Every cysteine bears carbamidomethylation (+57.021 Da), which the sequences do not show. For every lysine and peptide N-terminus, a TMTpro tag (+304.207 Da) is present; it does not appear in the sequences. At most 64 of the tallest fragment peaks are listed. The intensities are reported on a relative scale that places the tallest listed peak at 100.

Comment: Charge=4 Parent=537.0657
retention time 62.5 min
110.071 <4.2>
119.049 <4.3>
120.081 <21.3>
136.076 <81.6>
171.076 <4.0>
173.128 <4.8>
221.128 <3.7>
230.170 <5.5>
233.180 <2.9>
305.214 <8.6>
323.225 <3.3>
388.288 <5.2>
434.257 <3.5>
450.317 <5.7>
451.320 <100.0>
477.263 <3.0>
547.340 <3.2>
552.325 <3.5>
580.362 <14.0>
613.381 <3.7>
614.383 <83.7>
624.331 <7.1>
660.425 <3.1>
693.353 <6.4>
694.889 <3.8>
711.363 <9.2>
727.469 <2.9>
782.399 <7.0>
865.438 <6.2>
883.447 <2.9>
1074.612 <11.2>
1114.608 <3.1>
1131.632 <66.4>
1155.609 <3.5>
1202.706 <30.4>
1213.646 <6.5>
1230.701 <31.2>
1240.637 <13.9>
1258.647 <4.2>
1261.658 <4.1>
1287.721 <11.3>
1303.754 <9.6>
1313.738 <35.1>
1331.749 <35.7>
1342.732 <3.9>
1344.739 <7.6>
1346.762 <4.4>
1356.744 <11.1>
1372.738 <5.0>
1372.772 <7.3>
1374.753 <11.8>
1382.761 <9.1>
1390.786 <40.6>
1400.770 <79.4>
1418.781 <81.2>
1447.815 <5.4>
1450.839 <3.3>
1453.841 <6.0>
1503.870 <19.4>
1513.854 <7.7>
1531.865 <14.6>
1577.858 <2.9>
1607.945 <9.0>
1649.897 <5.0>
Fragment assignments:
| m/z | ion |
|---|---|
| 451.320 | y1+ |
| 614.383 | y2+ |
| 727.469 | y3+ |
| 434.257 | b1+ |
| 547.340 | b2+ |
| 660.425 | b3+ |
| 1074.612 | b6+ |
| 1131.632 | b7+ |
| 1230.701 | b8+ |
| 1331.749 | b9+ |
| 1418.781 | b10+ |
| 1531.865 | b11+ |
| 1114.608 | b7-NH3+ |
| 1313.738 | b9-H2O+ |
| 1400.770 | b10-H2O+ |
| 1513.854 | b11-H2O+ |
| 1202.706 | a8+ |
| 1303.754 | a9+ |
| 1390.786 | a10+ |
| 1503.870 | a11+ |
| 136.076 | Imm-Y |
| 305.214 | intact tag |
Best hit: ELIREEGVTSLYK
Confidence in the match: 99%
Mods: only the fixed ones | Elemental formula: C84[13C]14H163N19[15N]4O29 | Mass error: -0.1 ppm | Intensity explained: 74% | Cleavages seen: 10 of 12 | Organism: Rattus norvegicus | Neutral mass: 2144.234 Da | Order not shown by the fragments: R4-E6

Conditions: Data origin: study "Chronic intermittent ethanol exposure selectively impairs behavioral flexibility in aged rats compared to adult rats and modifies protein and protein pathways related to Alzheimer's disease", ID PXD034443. The material is from Rattus norvegicus. Sample details: material: hippocampus; time: aged (70 weeks old at start); tmt mix: ethanol gavage and water gavage rats; fraction: 2. Digestion enzyme: trypsin. Data were collected on Q Exactive HF.